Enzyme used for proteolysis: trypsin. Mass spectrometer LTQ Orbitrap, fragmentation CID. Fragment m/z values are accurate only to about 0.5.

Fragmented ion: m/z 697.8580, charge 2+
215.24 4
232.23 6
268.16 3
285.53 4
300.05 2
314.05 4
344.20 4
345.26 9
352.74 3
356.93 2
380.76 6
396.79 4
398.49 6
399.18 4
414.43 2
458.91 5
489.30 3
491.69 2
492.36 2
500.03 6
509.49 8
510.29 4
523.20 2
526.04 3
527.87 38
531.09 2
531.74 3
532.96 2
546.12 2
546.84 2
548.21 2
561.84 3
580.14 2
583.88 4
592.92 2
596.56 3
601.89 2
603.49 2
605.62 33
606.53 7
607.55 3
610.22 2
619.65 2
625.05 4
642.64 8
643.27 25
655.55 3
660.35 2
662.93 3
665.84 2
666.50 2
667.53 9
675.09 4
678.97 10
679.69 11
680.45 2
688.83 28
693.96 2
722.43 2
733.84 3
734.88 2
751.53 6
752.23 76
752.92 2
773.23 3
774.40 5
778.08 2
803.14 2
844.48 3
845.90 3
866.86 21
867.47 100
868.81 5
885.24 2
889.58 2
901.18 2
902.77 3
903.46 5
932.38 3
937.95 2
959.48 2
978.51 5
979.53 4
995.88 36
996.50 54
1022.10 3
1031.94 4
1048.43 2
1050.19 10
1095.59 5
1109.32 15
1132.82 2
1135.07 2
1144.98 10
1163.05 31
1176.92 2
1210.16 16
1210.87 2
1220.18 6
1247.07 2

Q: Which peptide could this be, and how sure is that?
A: AITLEDPYM[Oxidation]IGR (prob. 0.99)

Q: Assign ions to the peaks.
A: y(3) (345.26) | y(6) (752.23) | y(7) (867.47) | y(8) (996.50) | y(9) (1109.32) | y(10) (1210.16) | y(10) 2+ (605.62) | b(4) (399.18) | b(5) (527.87) | b(6) (643.27) | b(8) (903.46) | b(9) (1050.19) | b(3)-H2O (268.16) | b(8)-H2O (885.24) | prec-H2O 2+ (688.83)

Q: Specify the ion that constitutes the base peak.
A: Identity of m/z 867.47: y(7) - the last 7 residues (DPYMIGR), charge 1+.

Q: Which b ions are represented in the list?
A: b4, b5, b6, b8 and b9.

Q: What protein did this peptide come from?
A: Phosphopentomutase (deoB, A0A2T5ILM8), residues 180 to 191.